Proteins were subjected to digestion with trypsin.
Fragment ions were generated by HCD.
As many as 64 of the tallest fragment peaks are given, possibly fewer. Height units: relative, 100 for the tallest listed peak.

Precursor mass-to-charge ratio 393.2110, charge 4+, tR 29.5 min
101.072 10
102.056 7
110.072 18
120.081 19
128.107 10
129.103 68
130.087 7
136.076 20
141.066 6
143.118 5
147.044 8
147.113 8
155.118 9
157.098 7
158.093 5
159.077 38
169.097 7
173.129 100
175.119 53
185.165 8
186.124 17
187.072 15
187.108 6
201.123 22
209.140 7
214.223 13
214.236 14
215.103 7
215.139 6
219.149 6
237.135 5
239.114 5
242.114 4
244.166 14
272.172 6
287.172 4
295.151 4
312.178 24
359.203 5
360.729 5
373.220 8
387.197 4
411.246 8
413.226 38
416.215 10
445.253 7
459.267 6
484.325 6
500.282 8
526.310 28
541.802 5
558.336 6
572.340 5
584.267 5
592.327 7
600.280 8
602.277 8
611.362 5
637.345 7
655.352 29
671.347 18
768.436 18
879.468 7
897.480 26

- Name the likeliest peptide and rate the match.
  {"TVDATGKEIELTHR": 0.99}

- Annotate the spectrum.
  175.119 (y1) | 312.178 (y2) | 413.226 (y3) | 526.310 (y4) | 655.352 (y5) | 768.436 (y6) | 897.480 (y7) | 541.802 (y9²⁺) | 592.327 (y10²⁺) | 201.123 (b2) | 158.093 (y1-NH3) | 295.151 (y2-NH3) | 637.345 (y5-H2O) | 879.468 (y7-H2O) | 173.129 (a2) | 141.066 (int. TG-H2O) | 159.077 (int. TG) | 186.124 (int. GK) | 187.072 (int. DA) | 187.108 (int. VD-CO) | 215.103 (int. VD) | 215.139 (int. LT) | 239.114 (int. TH) | 287.172 (int. TGK) | 416.215 (int. TGKE) | 102.056 (imm. E) | 110.072 (imm. H)

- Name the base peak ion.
  The ion observed at m/z 173.129 is a2. It represents the first 2 residues (TV), charge 1+, minus CO.